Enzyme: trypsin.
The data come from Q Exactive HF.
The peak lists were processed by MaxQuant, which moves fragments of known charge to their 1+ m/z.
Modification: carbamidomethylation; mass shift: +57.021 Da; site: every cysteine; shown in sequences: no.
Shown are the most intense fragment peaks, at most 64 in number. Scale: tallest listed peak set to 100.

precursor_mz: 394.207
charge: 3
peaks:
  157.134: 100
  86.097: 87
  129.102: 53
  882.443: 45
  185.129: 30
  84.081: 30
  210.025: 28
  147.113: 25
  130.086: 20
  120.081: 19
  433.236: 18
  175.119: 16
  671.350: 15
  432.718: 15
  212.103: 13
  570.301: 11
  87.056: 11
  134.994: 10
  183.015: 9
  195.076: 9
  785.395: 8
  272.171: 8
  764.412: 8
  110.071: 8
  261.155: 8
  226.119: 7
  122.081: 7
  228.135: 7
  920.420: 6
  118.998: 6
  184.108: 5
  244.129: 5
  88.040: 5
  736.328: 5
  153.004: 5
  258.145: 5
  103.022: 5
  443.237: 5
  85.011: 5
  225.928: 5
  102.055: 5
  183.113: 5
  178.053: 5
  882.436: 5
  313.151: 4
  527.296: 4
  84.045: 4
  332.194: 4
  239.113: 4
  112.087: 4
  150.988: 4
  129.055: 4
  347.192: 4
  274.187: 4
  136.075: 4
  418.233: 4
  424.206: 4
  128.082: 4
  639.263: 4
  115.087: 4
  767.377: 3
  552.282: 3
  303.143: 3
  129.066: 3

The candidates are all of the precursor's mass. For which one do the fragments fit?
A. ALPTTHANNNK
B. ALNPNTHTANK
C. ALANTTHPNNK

The answer is B, ALNPNTHTANK. The counts of b and y ions that match are 3 for A, 9 for B and 3 for C.

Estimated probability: 99%
Assigned peaks:
* 84.081 = immonium K-NH3
* 86.097 = immonium L/I
* 87.056 = immonium N
* 110.071 = immonium H
* 129.102 = y1-H2O
* 130.086 = y1-NH3
* 147.113 = y1
* 157.134 = a2
* 184.108 = int. NP-CO
* 185.129 = b2
* 212.103 = int. NP
* 228.135 = int. LN
* 239.113 = int. TH
* 244.129 = y2-NH3
* 261.155 = y2
* 313.151 = int. PNT
* 332.194 = y3
* 432.718 = y8-H2O^2+
* 433.236 = y4
* 552.282 = y5-H2O
* 570.301 = y5
* 671.350 = y6
* 767.377 = y7-H2O
* 785.395 = y7
* 882.443 = y8